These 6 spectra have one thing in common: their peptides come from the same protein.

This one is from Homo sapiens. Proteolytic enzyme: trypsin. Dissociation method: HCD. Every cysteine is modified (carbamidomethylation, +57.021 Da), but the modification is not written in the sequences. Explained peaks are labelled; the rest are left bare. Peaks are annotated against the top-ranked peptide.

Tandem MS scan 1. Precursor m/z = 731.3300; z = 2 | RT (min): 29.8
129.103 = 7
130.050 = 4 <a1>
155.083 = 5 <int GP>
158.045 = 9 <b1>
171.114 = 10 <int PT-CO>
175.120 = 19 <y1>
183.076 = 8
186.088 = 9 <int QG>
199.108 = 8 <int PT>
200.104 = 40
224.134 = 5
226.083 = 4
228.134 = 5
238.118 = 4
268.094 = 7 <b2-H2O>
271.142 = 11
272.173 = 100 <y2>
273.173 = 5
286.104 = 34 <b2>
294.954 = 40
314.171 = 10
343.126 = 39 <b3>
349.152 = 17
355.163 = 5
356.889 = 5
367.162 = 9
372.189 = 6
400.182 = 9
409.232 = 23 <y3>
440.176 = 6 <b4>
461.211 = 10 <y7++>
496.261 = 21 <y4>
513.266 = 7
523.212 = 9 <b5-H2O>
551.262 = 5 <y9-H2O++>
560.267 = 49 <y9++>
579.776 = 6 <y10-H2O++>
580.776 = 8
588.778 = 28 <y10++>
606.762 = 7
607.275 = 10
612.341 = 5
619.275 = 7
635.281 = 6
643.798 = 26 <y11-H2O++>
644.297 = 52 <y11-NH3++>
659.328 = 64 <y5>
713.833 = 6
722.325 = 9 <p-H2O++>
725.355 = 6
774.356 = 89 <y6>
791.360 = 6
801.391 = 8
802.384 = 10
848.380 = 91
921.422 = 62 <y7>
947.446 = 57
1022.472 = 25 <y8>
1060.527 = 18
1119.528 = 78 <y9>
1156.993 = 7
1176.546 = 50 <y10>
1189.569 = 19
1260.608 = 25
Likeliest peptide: (+42.01)-DQGPTFDYSHPR (90%)

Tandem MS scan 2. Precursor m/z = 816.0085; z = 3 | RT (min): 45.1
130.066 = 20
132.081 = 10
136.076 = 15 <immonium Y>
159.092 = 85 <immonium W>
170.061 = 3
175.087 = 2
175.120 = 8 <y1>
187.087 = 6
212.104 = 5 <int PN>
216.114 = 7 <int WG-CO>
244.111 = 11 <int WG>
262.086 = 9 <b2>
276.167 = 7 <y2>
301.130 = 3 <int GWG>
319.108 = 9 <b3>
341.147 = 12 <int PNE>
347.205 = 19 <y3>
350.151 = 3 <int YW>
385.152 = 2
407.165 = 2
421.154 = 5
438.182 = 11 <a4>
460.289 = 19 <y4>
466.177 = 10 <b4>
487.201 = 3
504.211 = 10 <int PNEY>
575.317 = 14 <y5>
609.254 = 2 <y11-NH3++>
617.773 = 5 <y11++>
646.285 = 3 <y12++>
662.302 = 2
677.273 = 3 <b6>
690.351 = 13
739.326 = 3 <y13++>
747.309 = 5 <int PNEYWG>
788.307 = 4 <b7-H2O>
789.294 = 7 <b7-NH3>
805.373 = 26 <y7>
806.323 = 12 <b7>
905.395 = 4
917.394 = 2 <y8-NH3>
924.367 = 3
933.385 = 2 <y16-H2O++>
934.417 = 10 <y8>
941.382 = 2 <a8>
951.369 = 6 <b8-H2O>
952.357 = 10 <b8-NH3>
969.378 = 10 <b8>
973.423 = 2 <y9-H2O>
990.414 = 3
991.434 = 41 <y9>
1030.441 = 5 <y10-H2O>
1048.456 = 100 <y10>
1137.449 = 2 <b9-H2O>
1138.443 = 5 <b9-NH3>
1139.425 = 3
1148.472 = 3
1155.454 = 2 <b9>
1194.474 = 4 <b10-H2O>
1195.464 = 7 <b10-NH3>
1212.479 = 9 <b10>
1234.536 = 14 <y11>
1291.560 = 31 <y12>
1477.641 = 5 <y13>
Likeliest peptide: M(+15.99)NGFPNEYWGWGGEDDDIATR (99%)

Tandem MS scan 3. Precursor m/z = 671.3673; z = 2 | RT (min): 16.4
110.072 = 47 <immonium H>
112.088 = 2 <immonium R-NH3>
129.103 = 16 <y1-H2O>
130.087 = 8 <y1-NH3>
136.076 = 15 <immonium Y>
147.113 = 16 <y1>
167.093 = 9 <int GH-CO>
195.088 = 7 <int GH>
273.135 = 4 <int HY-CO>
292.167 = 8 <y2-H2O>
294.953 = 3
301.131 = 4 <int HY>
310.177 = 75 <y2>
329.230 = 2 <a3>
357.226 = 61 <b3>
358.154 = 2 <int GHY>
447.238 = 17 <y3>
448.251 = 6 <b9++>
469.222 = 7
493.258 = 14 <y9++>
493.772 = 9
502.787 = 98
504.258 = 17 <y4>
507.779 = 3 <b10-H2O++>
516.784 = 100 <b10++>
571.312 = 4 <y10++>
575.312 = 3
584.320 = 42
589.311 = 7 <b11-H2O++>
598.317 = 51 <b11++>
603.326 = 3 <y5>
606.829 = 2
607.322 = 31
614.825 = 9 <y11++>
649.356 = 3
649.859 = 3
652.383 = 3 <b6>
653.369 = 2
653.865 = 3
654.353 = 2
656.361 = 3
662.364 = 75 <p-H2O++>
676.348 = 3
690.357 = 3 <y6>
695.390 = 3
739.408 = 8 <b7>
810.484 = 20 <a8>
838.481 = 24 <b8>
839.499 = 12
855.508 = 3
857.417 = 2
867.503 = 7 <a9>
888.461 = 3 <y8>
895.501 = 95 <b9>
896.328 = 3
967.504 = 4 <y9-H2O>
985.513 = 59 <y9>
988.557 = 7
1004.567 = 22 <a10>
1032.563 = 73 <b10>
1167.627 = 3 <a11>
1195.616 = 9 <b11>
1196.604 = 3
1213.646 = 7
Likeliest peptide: ISRPPTSVGHYK (99%)

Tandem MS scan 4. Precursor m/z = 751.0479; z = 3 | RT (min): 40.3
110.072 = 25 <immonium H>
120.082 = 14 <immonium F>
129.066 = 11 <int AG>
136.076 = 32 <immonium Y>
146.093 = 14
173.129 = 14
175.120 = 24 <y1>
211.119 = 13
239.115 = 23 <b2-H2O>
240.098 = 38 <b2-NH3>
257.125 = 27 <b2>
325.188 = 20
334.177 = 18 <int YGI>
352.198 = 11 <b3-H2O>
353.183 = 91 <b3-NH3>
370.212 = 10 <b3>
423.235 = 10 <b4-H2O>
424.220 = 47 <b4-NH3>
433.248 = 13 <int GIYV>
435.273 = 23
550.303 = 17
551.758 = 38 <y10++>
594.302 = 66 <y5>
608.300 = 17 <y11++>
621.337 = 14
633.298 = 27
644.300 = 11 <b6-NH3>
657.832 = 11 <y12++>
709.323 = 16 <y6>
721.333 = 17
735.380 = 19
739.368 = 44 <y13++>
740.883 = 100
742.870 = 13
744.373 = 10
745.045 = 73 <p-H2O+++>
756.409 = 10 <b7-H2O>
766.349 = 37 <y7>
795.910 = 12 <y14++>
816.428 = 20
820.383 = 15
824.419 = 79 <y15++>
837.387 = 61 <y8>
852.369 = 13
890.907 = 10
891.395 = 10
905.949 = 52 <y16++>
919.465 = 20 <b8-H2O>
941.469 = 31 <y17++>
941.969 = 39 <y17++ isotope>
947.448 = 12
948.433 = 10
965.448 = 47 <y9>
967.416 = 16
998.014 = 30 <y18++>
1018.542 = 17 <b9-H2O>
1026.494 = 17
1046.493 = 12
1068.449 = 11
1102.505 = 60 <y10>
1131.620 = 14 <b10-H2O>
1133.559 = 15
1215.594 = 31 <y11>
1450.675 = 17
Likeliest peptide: QQLAYGIYVIHQAGN(+0.98)GTFNR (99%)

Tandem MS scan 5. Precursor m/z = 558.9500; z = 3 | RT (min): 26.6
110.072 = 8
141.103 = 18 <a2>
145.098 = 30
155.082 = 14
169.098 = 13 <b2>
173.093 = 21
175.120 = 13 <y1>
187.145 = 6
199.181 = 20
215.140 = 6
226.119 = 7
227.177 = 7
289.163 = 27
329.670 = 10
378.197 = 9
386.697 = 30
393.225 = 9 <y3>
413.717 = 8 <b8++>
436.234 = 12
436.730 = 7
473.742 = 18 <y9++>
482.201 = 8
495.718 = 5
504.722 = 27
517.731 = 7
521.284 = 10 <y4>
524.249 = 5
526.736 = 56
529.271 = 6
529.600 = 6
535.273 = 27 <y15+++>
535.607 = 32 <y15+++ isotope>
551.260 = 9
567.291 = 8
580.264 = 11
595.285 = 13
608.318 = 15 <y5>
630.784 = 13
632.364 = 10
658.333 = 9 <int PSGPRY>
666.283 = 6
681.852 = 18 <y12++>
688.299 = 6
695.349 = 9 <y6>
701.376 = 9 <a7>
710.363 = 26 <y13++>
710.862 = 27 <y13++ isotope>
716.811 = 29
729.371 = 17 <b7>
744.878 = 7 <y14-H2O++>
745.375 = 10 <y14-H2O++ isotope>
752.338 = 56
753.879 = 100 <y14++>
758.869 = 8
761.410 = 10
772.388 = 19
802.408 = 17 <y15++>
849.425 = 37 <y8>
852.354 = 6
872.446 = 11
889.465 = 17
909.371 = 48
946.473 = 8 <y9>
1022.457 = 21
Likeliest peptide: APSGPRYPPGSSQAFR (99%)

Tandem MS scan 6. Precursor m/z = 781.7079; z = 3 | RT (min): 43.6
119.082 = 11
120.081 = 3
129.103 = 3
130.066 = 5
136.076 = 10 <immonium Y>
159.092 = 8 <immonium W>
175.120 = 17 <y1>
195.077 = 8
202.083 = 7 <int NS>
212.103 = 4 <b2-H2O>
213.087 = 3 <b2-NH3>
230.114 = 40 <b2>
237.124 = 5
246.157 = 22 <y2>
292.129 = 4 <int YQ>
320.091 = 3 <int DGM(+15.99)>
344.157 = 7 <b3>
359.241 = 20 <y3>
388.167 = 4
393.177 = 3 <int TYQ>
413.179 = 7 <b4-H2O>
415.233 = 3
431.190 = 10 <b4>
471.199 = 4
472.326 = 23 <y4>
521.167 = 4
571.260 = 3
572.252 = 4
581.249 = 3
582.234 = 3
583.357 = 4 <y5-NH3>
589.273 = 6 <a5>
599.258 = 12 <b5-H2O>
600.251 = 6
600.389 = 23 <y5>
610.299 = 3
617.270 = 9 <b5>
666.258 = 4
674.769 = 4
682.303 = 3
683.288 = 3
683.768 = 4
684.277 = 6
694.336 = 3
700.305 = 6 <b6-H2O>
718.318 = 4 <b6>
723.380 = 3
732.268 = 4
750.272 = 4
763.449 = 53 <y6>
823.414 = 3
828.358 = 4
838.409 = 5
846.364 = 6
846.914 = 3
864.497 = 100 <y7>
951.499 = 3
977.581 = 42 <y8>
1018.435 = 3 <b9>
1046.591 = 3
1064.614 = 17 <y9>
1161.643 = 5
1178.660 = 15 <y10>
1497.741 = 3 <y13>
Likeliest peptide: TQNSWTQDGM(+15.99)NSLTYQLLAR (99%)

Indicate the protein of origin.
Beta-1,4-galactosyltransferase 3 (B4GALT3, O60512).

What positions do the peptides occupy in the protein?
DQGPTFDYSHPR (41-52), QQLAYGIYVIHQAGNGTFNR (152-171), MNGFPNEYWGWGGEDDDIATR (248-268), ISRPPTSVGHYK (276-287), TQNSWTQDGMNSLTYQLLAR (310-329), APSGPRYPPGSSQAFR (351-366).

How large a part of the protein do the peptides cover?
101 of 393 residues covered (26%).